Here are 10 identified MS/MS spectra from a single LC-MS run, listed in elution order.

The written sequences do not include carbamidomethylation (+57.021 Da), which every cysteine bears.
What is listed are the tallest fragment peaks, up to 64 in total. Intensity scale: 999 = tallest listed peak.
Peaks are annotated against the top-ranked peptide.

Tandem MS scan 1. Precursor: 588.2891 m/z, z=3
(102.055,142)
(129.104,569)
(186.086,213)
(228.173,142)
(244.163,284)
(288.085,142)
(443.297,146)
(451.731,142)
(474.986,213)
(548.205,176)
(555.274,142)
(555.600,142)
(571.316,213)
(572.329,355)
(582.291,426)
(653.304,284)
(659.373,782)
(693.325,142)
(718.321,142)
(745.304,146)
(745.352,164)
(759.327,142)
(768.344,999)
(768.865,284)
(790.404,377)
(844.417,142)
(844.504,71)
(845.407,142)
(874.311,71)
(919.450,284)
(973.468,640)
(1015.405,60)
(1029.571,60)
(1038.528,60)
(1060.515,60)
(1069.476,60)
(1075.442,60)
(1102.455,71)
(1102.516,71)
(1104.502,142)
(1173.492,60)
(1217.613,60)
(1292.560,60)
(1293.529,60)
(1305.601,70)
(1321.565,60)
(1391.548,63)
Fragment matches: {"102.055": "imm(E)", "228.173": "b2", "244.163": "y2", "443.297": "y4", "572.329": "y5", "582.291": "prec-H2O(3+)", "653.304": "y12(2+)", "659.373": "y6", "768.344": "y14(2+)", "790.404": "y7", "844.417": "b8", "919.450": "y8", "1104.502": "b10", "1173.492": "b11-H2O", "1305.601": "y12"}
Leading candidate: VKTEGDDVEMSEAKPK
Confidence: high
Calculated monoisotopic mass: 1761.8455 Da
Share of listed intensity explained: 50%

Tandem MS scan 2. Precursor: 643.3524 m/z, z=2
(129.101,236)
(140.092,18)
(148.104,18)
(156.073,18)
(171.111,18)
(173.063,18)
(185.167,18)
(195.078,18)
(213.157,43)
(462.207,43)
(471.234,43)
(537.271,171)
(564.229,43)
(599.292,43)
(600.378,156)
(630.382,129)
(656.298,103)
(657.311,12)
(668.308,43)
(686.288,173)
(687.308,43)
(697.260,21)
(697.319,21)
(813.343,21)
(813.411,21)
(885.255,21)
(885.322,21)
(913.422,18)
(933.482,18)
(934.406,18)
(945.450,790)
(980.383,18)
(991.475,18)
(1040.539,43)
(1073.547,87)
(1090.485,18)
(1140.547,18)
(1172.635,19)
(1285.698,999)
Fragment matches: {"129.101": "y1-H2O", "185.167": "a2", "213.157": "b2", "537.271": "y10(2+)", "945.450": "y9", "1040.539": "b10", "1073.547": "y10", "1172.635": "y11", "1285.698": "prec"}
Leading candidate: IVKPEASDAEVK
Confidence: fairly high
Calculated monoisotopic mass: 1284.6925 Da
Share of listed intensity explained: 67%

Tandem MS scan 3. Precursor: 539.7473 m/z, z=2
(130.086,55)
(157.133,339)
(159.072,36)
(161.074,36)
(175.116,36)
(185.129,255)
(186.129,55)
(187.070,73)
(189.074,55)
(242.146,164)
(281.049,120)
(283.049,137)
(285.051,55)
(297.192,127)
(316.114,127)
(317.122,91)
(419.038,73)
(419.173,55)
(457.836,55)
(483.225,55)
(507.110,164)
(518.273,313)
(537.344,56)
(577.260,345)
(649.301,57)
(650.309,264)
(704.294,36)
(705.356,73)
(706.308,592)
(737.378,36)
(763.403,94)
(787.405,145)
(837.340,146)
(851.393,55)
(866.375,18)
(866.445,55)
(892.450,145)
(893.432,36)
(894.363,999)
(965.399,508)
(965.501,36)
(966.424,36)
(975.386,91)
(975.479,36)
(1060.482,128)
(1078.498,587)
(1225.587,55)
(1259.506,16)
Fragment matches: {"157.133": "a2", "175.116": "y1", "185.129": "b2", "187.070": "int. DA", "242.146": "b3", "316.114": "int. DAE", "419.173": "y7(2+)", "577.260": "y5", "704.294": "b7", "706.308": "y6", "837.340": "y7", "894.363": "y8", "965.399": "y9"}
Leading candidate: LAGMESDAER
Confidence: high
Calculated monoisotopic mass: 1077.4761 Da
Share of listed intensity explained: 52%

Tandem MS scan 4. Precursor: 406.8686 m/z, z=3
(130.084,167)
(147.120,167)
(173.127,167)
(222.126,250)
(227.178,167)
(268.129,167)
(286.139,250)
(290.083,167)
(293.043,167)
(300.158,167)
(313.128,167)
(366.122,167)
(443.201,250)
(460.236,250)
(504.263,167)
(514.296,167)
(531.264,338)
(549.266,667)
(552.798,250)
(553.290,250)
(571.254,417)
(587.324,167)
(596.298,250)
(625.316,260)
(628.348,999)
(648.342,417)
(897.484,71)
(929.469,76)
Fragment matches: {"130.084": "y1-NH3", "286.139": "b5(2+)", "443.201": "b4", "531.264": "y4-H2O", "549.266": "y4", "571.254": "b5", "648.342": "y5"}
Leading candidate: THFGQVECLK
Confidence: fairly high
Calculated monoisotopic mass: 1217.5863 Da
Share of listed intensity explained: 35%

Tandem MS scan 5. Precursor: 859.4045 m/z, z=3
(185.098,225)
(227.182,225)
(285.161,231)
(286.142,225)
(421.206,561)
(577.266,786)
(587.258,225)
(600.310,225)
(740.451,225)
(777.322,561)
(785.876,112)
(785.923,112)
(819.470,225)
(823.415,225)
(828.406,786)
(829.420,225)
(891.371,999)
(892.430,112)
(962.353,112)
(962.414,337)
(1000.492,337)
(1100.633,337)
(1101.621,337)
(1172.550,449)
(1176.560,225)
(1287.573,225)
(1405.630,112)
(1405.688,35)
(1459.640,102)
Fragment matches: {"286.142": "b3", "577.266": "b5", "777.322": "y6", "891.371": "y7", "962.414": "b10", "1000.492": "y19(2+)", "1172.550": "y10", "1176.560": "b12", "1287.573": "y11"}
Leading candidate: GLDYQPGGSSTLIDPLANPDTCER
Confidence: fairly high
Calculated monoisotopic mass: 2575.1860 Da
Share of listed intensity explained: 47%

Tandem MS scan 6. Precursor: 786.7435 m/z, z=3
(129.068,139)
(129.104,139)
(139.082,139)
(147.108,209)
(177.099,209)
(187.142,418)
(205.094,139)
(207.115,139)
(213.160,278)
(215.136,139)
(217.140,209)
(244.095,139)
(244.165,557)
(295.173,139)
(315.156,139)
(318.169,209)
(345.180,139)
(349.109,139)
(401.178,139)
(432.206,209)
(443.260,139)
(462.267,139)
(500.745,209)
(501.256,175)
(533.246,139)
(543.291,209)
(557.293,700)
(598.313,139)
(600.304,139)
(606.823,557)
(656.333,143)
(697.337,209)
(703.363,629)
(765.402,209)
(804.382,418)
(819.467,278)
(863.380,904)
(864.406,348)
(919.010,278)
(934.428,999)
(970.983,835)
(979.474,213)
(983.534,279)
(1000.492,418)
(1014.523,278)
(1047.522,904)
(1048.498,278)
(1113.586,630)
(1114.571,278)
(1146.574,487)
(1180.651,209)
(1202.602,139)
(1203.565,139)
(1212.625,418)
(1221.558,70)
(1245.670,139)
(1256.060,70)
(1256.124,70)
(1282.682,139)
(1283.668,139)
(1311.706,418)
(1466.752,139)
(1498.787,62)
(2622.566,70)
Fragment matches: {"187.142": "a2", "213.160": "int. LV", "215.136": "b2", "432.206": "y8(2+)", "500.745": "b10(2+)", "557.293": "b11(2+)", "598.313": "b12-NH3(2+)", "606.823": "b12(2+)", "703.363": "y7", "863.380": "y8", "934.428": "y9", "1000.492": "b10", "1047.522": "y10", "1113.586": "b11", "1146.574": "y11", "1212.625": "b12", "1245.670": "y12", "1311.706": "b13"}
Leading candidate: TLADAKDVADLVVIACPGTAETK
Confidence: fairly high
Calculated monoisotopic mass: 2357.2148 Da
Share of listed intensity explained: 48%

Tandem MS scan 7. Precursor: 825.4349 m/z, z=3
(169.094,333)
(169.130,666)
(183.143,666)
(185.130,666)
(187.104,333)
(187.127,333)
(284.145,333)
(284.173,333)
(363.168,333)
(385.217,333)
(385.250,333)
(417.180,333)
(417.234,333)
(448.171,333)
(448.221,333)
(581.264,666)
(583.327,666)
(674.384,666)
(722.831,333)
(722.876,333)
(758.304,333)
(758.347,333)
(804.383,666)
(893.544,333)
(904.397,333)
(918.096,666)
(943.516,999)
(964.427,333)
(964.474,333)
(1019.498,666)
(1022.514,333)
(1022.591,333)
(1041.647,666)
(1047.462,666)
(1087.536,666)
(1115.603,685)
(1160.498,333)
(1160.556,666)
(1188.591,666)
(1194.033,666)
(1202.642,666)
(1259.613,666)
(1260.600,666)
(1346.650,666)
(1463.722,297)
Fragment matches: {"169.094": "b2-H2O", "187.104": "b2", "804.383": "b7", "1041.647": "y10", "1047.462": "b9", "1160.556": "b10", "1259.613": "b11", "1346.650": "b12"}
Leading candidate: VSFAFHDNEIVSSPLVIVNGTTK
Confidence: fairly high
Calculated monoisotopic mass: 2473.2853 Da
Share of listed intensity explained: 21%

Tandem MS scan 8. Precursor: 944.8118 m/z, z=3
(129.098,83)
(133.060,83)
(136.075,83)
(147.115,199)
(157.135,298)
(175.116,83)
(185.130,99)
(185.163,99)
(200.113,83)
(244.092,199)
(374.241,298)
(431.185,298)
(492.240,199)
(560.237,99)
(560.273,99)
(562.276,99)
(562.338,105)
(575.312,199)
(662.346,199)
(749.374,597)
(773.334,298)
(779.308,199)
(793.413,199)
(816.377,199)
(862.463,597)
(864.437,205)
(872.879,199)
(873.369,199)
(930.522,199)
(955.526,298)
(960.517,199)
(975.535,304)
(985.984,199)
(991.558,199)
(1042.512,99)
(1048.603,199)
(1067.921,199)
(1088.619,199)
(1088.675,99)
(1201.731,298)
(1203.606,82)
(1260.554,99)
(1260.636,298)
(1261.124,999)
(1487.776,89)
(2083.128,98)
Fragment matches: {"136.075": "imm(Y)", "147.115": "y1", "157.135": "a2", "185.130": "b2", "244.092": "int. QD", "374.241": "y3", "575.312": "y5", "662.346": "y6", "749.374": "y7", "862.463": "y8", "955.526": "y18(2+)", "975.535": "y9", "985.984": "b18(2+)", "1042.512": "b19(2+)", "1088.619": "y10", "1201.731": "y11", "1260.636": "y23(2+)"}
Leading candidate: LAQDCYTAANDHASLLLLLSSSNNIK
Confidence: fairly high
Calculated monoisotopic mass: 2831.4124 Da
Share of listed intensity explained: 46%

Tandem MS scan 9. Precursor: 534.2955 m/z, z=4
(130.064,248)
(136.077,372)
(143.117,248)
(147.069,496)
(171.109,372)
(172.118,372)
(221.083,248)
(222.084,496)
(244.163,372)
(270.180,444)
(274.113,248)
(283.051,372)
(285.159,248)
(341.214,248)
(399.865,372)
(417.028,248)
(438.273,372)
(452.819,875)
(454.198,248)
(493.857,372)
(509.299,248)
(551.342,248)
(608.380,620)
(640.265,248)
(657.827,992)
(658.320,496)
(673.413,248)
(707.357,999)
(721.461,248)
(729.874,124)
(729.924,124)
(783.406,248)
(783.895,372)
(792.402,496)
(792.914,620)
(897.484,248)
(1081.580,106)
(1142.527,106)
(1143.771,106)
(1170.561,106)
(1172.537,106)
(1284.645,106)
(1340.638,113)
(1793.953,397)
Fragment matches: {"143.117": "a2", "171.109": "b2", "244.163": "y2", "270.180": "b3", "341.214": "b4", "438.273": "b5", "608.380": "b7", "657.827": "y10(2+)", "707.357": "y11(2+)", "721.461": "b8", "783.406": "y13-H2O(2+)", "783.895": "y13-NH3(2+)", "792.402": "y13(2+)", "897.484": "y15(2+)", "1793.953": "y15"}
Leading candidate: GLVAPLGLVTNTHWFFHPK
Confidence: high
Calculated monoisotopic mass: 2133.1524 Da
Share of listed intensity explained: 45%

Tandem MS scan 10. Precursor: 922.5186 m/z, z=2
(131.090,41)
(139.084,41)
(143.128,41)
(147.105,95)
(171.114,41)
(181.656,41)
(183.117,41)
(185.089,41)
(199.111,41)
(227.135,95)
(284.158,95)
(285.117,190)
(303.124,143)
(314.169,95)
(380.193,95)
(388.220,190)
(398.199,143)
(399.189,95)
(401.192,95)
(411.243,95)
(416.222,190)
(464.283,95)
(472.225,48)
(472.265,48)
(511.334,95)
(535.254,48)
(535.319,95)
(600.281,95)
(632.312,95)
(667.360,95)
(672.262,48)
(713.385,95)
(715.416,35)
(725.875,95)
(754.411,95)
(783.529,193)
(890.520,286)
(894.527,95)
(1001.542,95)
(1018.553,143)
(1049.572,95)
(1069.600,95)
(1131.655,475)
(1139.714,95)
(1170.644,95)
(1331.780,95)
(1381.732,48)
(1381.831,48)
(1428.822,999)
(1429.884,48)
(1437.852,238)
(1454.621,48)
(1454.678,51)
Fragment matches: {"171.114": "int. GL", "285.117": "b4-H2O", "303.124": "b4", "388.220": "a5", "398.199": "b5-H2O", "416.222": "b5", "464.283": "y4", "535.319": "y5", "713.385": "b8", "890.520": "y9", "1001.542": "y10-NH3", "1018.553": "y10", "1131.655": "y11", "1331.780": "y13", "1428.822": "y14"}
Leading candidate: SASGLPSLLQGANIAGFIK
Confidence: fairly high
Calculated monoisotopic mass: 1843.0203 Da
Share of listed intensity explained: 52%

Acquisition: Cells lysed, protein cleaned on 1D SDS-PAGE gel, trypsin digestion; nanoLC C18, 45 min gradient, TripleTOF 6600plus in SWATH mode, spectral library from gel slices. The sample: organism: Schwanniomyces etchellsii; strain: CECT 11406; material: yeast cells. The protease used was trypsin. The experiment used TripleTOF 6600+ as its mass spectrometer.